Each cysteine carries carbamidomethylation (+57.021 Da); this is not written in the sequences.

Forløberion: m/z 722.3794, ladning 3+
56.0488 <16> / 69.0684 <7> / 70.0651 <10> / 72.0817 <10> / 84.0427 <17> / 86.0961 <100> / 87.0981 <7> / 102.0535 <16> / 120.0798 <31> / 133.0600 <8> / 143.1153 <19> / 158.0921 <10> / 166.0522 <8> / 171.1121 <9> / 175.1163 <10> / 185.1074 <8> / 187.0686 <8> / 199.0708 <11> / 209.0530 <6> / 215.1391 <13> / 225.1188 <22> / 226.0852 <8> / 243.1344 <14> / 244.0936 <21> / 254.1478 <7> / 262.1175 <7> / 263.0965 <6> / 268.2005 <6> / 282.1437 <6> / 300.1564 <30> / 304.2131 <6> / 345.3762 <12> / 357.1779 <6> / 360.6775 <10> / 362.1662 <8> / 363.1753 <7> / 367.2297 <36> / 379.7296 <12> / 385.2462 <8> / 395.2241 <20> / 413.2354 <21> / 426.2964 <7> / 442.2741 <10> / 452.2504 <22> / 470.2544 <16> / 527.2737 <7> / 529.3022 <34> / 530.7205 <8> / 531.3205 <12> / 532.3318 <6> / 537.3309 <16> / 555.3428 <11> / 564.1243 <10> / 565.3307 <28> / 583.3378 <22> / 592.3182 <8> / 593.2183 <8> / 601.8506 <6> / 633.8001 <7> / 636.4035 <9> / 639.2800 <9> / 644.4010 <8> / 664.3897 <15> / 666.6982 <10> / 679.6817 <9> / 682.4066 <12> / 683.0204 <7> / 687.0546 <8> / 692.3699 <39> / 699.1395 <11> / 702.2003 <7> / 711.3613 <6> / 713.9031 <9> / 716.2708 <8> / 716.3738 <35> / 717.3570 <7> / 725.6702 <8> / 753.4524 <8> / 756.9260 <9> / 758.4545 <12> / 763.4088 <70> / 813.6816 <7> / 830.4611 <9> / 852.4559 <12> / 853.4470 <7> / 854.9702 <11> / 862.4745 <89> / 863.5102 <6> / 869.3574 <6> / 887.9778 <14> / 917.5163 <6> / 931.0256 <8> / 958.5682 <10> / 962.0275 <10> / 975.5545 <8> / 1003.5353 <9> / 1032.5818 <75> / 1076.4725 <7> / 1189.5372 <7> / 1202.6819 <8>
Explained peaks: {"immonium P": 70.07, "immonium E-H2O": 84.04, "immonium L/I": 86.10, "immonium L/I iso1": 87.10, "a_1": 102.05, "immonium F": 120.08, "y_1-NH3": 158.09, "y_1": 175.12, "b_2-H2O": 226.09, "b_2": 244.09, "y_6^2": 379.73, "y_4": 531.32, "y_15^3": 592.32, "y_10^2": 601.85, "b_11-NH3^2": 639.28, "y_5": 644.40, "precursor-H2O^3": 716.37, "y_13^2": 756.93, "y_6": 758.45, "y_14^2": 830.46, "y_15^2": 887.98, "y_10": 1202.68}
Peptide candidates:
1) ENFDFRPGM[Oxidation]IAINLDLKR (very high)
Matched intensity: 26%
Backbone bonds with an ion: 9 of 17
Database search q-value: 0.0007
Order not shown by the fragments: E1-N2, R6-G8, M9-I12, D15-K17
Probably co-isolated: ELGIGIVAYSPLGR (2+, m/z 722.91): b_4 413.24, y_4 442.27, b_5 470.25, y_5 529.30, b_6 583.34, b_7 682.41, y_6 692.37, y_7 763.41, y_8 862.47, y_9 975.55, b_10 1003.54, y_10 1032.58

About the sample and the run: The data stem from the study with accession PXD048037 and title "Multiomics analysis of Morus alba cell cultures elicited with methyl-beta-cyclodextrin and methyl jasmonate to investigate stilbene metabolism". Species: Morus alba. Sample details: material: suspension culture cells; extract: total protein, phenol extraction, tryptic digest; time: 48 h. Protease: trypsin. Instrument = 6550 iFunnel Q-TOF LC/MS; fragmentation = CID.